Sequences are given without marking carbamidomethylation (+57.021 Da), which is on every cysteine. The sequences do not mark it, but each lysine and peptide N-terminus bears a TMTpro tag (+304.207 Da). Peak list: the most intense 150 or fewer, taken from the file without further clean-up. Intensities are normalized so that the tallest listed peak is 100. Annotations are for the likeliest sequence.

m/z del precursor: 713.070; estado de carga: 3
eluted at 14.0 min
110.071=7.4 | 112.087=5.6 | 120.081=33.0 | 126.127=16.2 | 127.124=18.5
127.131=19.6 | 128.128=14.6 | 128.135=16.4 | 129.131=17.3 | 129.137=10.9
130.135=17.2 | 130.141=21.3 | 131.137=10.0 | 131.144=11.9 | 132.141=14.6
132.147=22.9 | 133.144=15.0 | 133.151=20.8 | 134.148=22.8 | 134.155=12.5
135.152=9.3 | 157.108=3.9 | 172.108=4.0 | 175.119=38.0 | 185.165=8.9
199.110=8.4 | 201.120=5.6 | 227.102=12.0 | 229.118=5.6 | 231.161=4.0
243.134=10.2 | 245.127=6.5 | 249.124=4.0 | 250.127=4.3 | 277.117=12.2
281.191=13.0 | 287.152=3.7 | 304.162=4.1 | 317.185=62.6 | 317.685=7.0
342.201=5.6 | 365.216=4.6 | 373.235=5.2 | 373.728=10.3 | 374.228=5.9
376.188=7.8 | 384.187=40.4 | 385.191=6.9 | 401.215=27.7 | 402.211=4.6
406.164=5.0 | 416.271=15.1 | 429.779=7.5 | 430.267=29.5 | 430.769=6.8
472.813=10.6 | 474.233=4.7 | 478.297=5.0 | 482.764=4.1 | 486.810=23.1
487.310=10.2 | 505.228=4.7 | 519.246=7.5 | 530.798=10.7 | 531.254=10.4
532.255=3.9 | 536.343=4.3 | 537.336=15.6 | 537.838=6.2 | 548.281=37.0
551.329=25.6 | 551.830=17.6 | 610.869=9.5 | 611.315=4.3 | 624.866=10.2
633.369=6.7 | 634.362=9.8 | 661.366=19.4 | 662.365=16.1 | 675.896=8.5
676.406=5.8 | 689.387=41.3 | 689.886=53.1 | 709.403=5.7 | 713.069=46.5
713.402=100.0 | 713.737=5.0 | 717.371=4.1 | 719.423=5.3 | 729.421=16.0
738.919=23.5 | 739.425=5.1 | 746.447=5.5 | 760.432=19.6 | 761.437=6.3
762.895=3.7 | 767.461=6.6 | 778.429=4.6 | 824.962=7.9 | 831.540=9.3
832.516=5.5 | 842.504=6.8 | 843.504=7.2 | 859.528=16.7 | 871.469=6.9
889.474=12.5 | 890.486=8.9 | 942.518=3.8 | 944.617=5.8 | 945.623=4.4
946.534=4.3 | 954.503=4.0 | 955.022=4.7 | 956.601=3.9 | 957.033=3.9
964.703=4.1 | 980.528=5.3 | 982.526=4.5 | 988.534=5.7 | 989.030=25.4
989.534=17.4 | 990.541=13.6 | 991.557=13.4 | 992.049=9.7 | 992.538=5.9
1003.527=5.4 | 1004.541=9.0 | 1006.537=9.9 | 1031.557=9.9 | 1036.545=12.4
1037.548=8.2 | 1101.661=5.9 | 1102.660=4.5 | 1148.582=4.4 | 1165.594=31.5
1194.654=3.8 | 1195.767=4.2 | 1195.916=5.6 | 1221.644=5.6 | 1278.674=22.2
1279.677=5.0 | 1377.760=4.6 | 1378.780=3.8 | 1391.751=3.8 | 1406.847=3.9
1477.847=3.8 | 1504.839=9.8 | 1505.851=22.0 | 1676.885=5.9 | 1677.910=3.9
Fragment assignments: 175.12 y1 +R; 304.16 y2 +E; 401.22 y3 +P; 548.28 y4 +F; 661.37 y5 +I; 760.43 y6 +V; 889.47 y7 +E; 1036.55 y8 +F; 1165.59 y9 +E; 1278.67 y10 +I; 1391.75 y11 +I; 1504.84 y12 +L; 1676.89 y14 +GD; 231.16 b1²⁺ +R; 633.37 b3 +GD; 317.19 b3²⁺; 746.45 b4 +L; 373.73 b4²⁺; 859.53 b5 +I; 430.27 b5²⁺; 486.81 b6²⁺ +I; 1101.66 b7 +E; 551.33 b7²⁺; 624.87 b8²⁺ +F; 1377.76 b9 +E; 689.39 b9²⁺; 738.92 b10²⁺ +V; 157.11 y1-H2O; 384.19 y3-NH3; 531.25 y4-NH3; 871.47 y7-H2O; 729.42 b4-NH3; 365.22 b4-NH3²⁺; 842.50 b5-NH3; 478.30 b6-NH3²⁺; 831.54 a5; 713.07 parent³⁺; 227.10 int(PE); 229.12 int(DL); 243.13 int(IE); 245.13 int(FP); 249.12 int(EF-CO); 277.12 int(EF); 342.20 int(DLI); 376.19 int(FEV); 505.23 int(EFEV); 519.25 int(IEFE); 112.09 imm. R-NH3; 120.08 imm. F; 126.13 tag reporter; 127.12 tag reporter; 127.13 tag reporter; 128.13 tag reporter; 128.14 tag reporter; 129.13 tag reporter; 129.14 tag reporter; 130.14 tag reporter; 130.14 tag reporter; 131.14 tag reporter; 131.14 tag reporter; 132.14 tag reporter; 132.15 tag reporter; 133.14 tag reporter; 133.15 tag reporter; 134.15 tag reporter; 134.16 tag reporter; 135.15 tag reporter; 317.69 b3²⁺ isotope; 374.23 b4²⁺ isotope; 385.19 y3-NH3 isotope; 430.77 b5²⁺ isotope; 487.31 b6²⁺ isotope; 532.26 y4-NH3 isotope; 551.83 b7²⁺ isotope; 662.37 y5 isotope; 689.89 b9²⁺ isotope; 713.40 parent³⁺ isotope; 713.74 parent³⁺ 2nd isotope; 739.43 b10²⁺ isotope; 761.44 y6 isotope; 843.50 b5-NH3 isotope; 1037.55 y8 isotope; 1102.66 b7 isotope; 1279.68 y10 isotope
Proposed sequence: RGDLIIEFEVIFPER
How sure: 99%
Formula: C93[13C]7H158N22[15N]2O27 | Calculated monoisotopic mass: 2136.1904 Da | Explained intensity: 74% | Backbone bonds with an ion: 13 of 14 | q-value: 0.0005 | Organism: Homo sapiens | Order not fixed by the main ion series: G2-D3

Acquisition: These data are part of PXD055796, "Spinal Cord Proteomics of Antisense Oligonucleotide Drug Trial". Material from Homo sapiens was analysed. Sample details: run type: fraction series; material: spinal cord tissue; extract: high-pH reversed-phase peptide fraction; fraction: 87. Protein cleavage by trypsin. Data were collected with HCD fragmentation on Orbitrap Astral.